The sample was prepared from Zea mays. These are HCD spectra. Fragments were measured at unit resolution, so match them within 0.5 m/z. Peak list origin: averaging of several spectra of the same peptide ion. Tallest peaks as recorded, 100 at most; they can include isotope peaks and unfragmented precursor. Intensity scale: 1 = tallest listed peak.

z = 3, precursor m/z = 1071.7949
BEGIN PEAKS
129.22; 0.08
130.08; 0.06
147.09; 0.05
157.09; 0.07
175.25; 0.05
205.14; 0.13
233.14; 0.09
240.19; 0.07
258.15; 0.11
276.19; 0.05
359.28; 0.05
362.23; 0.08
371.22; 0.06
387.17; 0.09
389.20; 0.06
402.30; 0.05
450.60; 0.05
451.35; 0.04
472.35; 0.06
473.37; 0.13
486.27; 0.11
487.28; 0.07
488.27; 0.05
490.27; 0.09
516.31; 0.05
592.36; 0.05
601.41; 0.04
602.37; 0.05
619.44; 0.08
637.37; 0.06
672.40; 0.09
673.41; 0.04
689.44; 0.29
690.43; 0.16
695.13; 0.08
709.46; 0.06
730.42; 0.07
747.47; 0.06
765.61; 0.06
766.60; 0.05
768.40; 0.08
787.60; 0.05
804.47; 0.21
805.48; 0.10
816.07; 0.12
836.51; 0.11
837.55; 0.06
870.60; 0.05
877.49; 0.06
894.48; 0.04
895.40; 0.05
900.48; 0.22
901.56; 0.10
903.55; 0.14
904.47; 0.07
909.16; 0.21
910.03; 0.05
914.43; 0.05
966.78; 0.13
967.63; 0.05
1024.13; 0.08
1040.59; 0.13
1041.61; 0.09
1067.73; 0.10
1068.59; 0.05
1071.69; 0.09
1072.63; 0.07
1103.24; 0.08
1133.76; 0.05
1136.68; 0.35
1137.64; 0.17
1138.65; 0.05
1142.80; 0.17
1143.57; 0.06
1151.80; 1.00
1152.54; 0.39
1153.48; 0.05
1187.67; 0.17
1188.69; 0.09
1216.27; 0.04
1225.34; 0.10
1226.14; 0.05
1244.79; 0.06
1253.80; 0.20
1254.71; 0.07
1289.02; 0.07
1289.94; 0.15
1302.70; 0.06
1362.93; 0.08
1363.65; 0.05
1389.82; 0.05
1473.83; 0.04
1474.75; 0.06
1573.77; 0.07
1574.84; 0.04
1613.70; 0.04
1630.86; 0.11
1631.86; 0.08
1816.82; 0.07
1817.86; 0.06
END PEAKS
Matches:
- TMEQFAGFPASDDGEGPSSDFHVDSEGLQR | very strong, 99%
Modifications: none | Formula: C136H197N37O52S
Ion assignments:
1151.80 y22++
689.44 y6
909.16 y17++ or y26+++
804.47 y7
1253.80 y24++
1187.67 y10
1142.80 y22-H2O++
690.43 y6 M+1
903.55 y8
966.78 y18++
473.37 y4
205.14 a2
1040.59 y9
816.07 y15++
1630.86 y15
805.48 y7 M+1
1067.73 y20++
1225.34 y23++
672.40 y6-NH3
233.14 b2
1188.69 y10 M+1
1041.61 y9 M+1
490.27 b4
1631.86 y15 M+1
1362.93 y26++
1024.13 y19++
362.23 b3
1103.24 y21++
904.47 y8 M+1
1816.82 y17
1573.77 y14
472.35 b4-H2O
637.37 b5
1817.86 y17 M+1
747.47 b7-H2O
1302.70 y11
175.25 y1
895.40 b8-NH3
1389.82 y12
602.37 y5
673.41 y6-NH3 M+1
894.48 b8-H2O
1574.84 y14 M+1